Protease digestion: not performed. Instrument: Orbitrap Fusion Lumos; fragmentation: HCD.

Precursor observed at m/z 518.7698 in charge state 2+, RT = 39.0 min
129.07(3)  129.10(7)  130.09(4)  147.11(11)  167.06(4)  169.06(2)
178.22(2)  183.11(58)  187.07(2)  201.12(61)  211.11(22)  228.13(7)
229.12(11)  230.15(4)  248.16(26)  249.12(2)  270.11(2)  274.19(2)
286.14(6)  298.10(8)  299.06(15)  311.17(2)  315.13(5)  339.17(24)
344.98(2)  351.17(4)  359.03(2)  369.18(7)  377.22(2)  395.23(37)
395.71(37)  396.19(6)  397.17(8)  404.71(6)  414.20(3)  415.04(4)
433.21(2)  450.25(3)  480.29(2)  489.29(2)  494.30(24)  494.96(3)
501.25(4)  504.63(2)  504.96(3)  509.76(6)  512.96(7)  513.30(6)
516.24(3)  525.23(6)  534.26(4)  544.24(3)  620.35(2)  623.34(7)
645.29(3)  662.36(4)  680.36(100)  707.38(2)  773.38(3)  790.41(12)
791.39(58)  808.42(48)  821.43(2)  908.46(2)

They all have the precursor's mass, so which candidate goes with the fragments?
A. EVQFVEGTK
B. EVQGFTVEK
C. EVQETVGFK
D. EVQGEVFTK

(D)
Ion matches (b and y): 6 for A, 7 for B, 5 for C and 10 for D.

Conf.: 0.99
Ion assignments:
y1 +K	147.11
y2 +T	248.16
y3 +F	395.23
y4 +V	494.30
y5 +E	623.34
y6 +G	680.36
y7 +Q	808.42
y7²⁺	404.71
b2 +EV	229.12
b4 +QG	414.20
y1-H2O	129.10
y1-NH3	130.09
y2-H2O	230.15
y3-H2O	377.22
y7-H2O	790.41
y7-NH3	791.39
y7-H2O²⁺	395.71
b2-H2O	211.11
b3-H2O	339.17
b4-H2O	396.19
b4-NH3	397.17
b5-H2O	525.23
a2	201.12
internal GE-H2O	169.06
internal GE	187.07
internal VQ	228.13
internal FT	249.12
internal GEV	286.14
internal QGE	315.13
internal GEVF	433.21